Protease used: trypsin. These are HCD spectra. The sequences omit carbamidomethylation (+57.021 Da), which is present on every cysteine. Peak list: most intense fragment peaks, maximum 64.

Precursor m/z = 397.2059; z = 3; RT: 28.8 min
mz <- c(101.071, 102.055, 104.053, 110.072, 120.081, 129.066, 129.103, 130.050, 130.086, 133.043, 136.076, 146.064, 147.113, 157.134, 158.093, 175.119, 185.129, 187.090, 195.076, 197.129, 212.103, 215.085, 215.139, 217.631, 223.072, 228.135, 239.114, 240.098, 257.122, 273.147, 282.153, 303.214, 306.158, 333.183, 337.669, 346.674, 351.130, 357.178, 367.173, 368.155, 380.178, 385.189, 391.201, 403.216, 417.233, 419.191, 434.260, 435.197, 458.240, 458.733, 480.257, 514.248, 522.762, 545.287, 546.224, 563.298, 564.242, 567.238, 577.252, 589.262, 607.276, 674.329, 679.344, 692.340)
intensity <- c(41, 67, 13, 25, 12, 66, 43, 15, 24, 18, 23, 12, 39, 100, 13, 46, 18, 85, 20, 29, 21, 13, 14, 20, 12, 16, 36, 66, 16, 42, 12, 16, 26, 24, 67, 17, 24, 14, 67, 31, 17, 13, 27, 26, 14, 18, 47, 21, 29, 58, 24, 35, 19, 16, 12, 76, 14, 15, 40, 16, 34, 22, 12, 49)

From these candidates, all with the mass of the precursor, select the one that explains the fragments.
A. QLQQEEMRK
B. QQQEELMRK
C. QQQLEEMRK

C; QQQLEEMRK. Matched fragment ions of the b and y series: 8 for A, 7 for B and 10 for C.

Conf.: 0.99
Peak labels: 101.071 a(1); 102.055 imm E; 104.053 imm M; 129.103 y(1)-H2O; 130.086 y(1)-NH3; 147.113 y(1); 217.631 y(3)^2; 239.114 b(2)-H2O; 240.098 b(2)-NH3; 257.122 b(2); 273.147 y(4)-H2O^2; 282.153 y(4)^2; 303.214 y(2); 337.669 y(5)-H2O^2; 346.674 y(5)^2; 367.173 b(3)-H2O; 368.155 b(3)-NH3; 391.201 prec-H2O^3; 403.216 y(6)^2; 417.233 y(3)-NH3; 434.260 y(3); 458.240 y(7)-H2O^2; 458.733 y(7)-NH3^2; 480.257 b(4)-H2O; 522.762 y(8)-NH3^2; 545.287 y(4)-H2O; 563.298 y(4); 674.329 y(5)-H2O; 692.340 y(5)